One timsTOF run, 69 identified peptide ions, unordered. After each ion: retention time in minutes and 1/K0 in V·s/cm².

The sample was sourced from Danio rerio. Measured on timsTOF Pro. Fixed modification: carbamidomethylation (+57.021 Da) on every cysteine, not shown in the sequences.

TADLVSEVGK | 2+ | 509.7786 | 29.1 min | 0.803
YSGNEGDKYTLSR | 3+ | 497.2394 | 23.3 min | 0.710
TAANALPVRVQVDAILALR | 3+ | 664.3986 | 68.3 min | 0.901
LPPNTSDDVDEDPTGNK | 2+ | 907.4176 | 36.3 min | 1.005
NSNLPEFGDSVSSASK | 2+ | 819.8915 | 49.8 min | 1.005
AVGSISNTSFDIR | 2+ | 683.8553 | 56.5 min | 0.939
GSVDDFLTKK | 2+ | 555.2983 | 64.4 min | 0.854
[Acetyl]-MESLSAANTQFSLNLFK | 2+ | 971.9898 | 66.7 min | 1.266
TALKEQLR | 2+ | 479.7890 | 21.6 min | 0.814
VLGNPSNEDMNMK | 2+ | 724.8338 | 46.3 min | 0.950
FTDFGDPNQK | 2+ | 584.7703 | 27.6 min | 0.857
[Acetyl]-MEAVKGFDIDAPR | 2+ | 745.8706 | 63.3 min | 1.025
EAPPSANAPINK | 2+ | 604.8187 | 23.1 min | 0.866
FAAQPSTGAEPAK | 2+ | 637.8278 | 23.2 min | 0.890
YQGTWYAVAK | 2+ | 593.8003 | 56.3 min | 0.856
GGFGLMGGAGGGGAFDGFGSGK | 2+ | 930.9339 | 66.8 min | 1.098
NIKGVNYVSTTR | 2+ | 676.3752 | 25.7 min | 0.944
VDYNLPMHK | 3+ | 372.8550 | 29.2 min | 0.690
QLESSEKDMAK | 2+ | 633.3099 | 19.0 min | 0.933
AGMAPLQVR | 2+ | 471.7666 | 30.9 min | 0.787
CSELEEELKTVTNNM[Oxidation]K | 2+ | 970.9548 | 64.5 min | 1.192
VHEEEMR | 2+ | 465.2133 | 15.7 min | 0.774
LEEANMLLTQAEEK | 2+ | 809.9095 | 57.6 min | 1.028
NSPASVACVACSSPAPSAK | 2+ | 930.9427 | 40.9 min | 1.054
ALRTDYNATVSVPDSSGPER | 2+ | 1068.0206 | 59.6 min | 1.147
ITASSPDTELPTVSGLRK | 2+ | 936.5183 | 64.4 min | 1.128
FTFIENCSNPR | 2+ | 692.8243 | 57.0 min | 0.924
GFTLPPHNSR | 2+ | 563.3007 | 27.8 min | 0.890
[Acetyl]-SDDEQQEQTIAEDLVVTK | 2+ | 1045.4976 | 46.9 min | 1.167
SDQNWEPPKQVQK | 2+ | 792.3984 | 25.5 min | 0.992
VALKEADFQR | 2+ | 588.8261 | 27.4 min | 0.897
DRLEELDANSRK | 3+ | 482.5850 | 23.2 min | 0.765
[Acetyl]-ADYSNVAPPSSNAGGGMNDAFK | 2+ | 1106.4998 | 41.0 min | 1.159
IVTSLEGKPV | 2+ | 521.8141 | 54.6 min | 0.817
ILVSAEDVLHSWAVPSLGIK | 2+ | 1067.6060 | 68.4 min | 1.238
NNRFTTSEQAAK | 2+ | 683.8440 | 19.2 min | 0.959
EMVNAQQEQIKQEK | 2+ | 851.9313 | 22.5 min | 1.046
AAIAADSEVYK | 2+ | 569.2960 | 26.7 min | 0.847
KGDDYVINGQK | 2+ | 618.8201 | 21.8 min | 0.905
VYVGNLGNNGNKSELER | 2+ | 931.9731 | 61.9 min | 1.130
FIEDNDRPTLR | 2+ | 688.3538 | 63.6 min | 0.935
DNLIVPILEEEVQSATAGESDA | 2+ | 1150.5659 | 65.9 min | 1.244
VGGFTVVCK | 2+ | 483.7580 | 30.5 min | 0.773
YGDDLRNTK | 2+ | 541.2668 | 19.3 min | 0.830
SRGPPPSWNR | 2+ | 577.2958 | 60.7 min | 0.834
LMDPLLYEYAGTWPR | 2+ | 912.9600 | 67.9 min | 1.098
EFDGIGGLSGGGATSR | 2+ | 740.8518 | 54.3 min | 0.955
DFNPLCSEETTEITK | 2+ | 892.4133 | 55.2 min | 1.060
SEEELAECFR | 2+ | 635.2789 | 51.4 min | 0.886
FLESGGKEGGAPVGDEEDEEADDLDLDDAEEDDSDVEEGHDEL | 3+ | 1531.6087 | 61.5 min | 1.113
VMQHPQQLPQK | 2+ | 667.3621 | 21.8 min | 0.926
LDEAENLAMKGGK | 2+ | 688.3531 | 26.1 min | 0.946
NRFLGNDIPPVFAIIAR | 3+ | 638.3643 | 68.6 min | 0.791
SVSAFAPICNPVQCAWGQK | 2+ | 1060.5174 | 64.2 min | 1.134
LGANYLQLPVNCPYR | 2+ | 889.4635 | 64.0 min | 1.079
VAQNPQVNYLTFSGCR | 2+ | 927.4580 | 56.3 min | 1.090
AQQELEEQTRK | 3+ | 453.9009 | 18.2 min | 0.731
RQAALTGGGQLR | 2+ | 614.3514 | 22.4 min | 0.901
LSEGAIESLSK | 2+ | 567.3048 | 51.6 min | 0.838
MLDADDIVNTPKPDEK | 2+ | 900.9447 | 62.6 min | 1.101
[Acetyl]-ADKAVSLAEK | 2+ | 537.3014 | 28.7 min | 0.874
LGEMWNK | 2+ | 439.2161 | 29.3 min | 0.753
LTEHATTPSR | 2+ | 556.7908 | 18.2 min | 0.845
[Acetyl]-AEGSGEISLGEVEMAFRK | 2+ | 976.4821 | 66.8 min | 1.203
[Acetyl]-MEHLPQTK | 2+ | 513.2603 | 28.3 min | 0.821
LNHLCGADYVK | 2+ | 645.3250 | 26.5 min | 0.931
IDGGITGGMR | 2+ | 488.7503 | 26.7 min | 0.787
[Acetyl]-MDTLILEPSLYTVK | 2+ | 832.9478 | 67.1 min | 1.069
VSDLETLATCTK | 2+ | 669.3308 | 52.1 min | 0.930